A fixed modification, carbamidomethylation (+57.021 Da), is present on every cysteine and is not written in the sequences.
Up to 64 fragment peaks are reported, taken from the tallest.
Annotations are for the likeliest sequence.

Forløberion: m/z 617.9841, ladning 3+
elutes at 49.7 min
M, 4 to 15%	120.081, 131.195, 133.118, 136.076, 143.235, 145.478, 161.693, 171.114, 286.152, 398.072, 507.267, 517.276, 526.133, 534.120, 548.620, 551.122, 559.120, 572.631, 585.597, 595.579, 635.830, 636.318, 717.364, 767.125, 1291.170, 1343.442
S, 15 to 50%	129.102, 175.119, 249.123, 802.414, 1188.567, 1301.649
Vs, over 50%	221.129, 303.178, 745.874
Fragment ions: [(175.119, "y1 +R"), (303.178, "y2 +Q"), (517.276, "y4 +VD"), (507.267, "y8^2"), (635.830, "y10^2 +KE"), (717.364, "y11^2 +Y"), (745.874, "y12^2 +G"), (802.414, "y13^2 +I"), (249.123, "b2 +TF"), (286.152, "y2-NH3"), (221.129, "a2"), (171.114, "internal IG"), (120.081, "F immonium"), (136.076, "Y immonium")]
Best match: TFIGYKERPQDVDQR (confidence 99%)
Chemical formula: C81H126N24O26 | Intensity explained: 65% | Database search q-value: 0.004 | Source protein: RAC-alpha serine/threonine-protein kinase (AKT1, P31749) | Organism: Homo sapiens | Measured neutral mass: 1850.930 Da | Cleavage: one end was not made by the enzyme

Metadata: Derived from Homo sapiens. Conditions of this sample: strain: HEK293T; material: cells; genotype: HA-AKT1 overexpression; time: 48 h post transfection; extract: HA immunoprecipitation, AKT1 gel band. Digestion of the proteins employed trypsin. The peptide ions were fragmented by HCD; the mass spectrometer was Orbitrap Fusion Lumos.